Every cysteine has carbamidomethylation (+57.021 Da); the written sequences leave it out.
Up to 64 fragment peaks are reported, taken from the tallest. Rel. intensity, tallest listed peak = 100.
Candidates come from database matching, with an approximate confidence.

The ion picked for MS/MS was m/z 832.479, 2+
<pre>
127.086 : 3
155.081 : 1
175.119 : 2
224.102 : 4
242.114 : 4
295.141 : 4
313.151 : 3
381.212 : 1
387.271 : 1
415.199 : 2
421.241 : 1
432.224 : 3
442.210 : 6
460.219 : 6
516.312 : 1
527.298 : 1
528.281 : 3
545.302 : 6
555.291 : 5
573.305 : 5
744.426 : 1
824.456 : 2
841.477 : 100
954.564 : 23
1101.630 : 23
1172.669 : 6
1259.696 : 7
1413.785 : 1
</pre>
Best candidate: SLTAHSLLPLAEKQR (prob. 90%)
PTMs: none; Chemical formula: C73H126N22O22; Bonds covered: 4 of 14; Protein match: Ras GTPase-activating-like protein IQGAP3 (IQGAP3, Q86VI3); Protein's organism: Homo sapiens; Precursor neutral mass: 1662.943 Da; Order taken from the database: S1-L7, L10-Q14
Fragment annotation: 175.119 (y1+), 744.426 (y6+), 841.477 (y7+), 421.241 (y7++), 954.564 (y8+), 824.456 (y7-NH3+)

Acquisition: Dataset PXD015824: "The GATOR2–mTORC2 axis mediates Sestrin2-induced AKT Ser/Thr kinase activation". Taxon: Homo sapiens. The sample: strain: HepG2; material: cell lysate; extract: anti-Flag pull-down; time: 24 h after adenovirus. Digestion protease: trypsin. Tandem mass spectra were obtained on Orbitrap Fusion by means of HCD fragmentation.